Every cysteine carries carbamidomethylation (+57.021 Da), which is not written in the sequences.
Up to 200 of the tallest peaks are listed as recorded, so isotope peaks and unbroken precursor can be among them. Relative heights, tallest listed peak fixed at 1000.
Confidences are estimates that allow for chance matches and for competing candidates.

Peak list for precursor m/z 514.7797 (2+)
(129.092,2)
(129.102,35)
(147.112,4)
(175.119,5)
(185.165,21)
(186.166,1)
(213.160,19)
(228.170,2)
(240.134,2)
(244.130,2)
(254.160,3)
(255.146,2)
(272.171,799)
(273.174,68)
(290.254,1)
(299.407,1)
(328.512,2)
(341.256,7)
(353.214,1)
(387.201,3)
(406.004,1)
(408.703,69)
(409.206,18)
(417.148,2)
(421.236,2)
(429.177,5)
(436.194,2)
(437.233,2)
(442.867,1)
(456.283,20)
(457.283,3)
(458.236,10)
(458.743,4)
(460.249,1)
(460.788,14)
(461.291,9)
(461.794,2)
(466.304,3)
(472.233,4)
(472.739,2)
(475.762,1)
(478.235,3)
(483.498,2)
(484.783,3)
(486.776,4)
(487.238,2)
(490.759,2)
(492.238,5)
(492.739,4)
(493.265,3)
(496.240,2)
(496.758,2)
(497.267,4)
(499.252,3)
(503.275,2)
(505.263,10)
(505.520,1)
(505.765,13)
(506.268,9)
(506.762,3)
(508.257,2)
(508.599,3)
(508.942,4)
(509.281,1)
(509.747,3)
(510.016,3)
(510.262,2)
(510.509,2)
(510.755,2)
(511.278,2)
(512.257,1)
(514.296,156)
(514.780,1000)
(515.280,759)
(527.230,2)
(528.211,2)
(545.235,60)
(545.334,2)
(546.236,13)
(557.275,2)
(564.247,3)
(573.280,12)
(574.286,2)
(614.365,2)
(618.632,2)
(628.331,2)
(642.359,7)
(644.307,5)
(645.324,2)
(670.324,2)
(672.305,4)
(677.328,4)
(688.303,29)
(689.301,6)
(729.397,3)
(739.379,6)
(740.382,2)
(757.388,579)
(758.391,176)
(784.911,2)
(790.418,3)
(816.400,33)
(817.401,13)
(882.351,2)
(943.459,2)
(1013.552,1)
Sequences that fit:
1) LVKDWDPR [confident, 99%]
Molecular formula: C47H73N13O13; Monoisotopic mass: 1027.5451 Da; Bonds covered: 7 of 7
Identified fragments: 175.119 is y1 | 185.165 is a2 | 186.166 is a2 13C | 213.160 is b2 | 228.170 is int VK | 244.130 is int KD | 254.160 is y2-H2O | 255.146 is y2-NH3 | 272.171 is y2 | 273.174 is y2 13C | 341.256 is b3 | 387.201 is y3 | 408.703 is y6(2+) | 409.206 is y6(2+) 13C | 456.283 is b4 | 457.283 is b4 13C | 458.236 is y7(2+) | 514.780 is prec(2+) | 515.280 is prec(2+) 13C | 545.235 is int KDWD | 546.236 is int KDWD 13C | 573.280 is y4 | 574.286 is y4 13C | 614.365 is a5 | 642.359 is b5 | 688.303 is y5 | 689.301 is y5 13C | 729.397 is a6 | 739.379 is b6-H2O | 740.382 is b6-H2O 13C | 757.388 is b6 | 758.391 is b6 13C | 816.400 is y6 | 817.401 is y6 13C

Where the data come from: Conditions of this sample: run type: standard. These are HCD spectra. Material: synthetic peptides.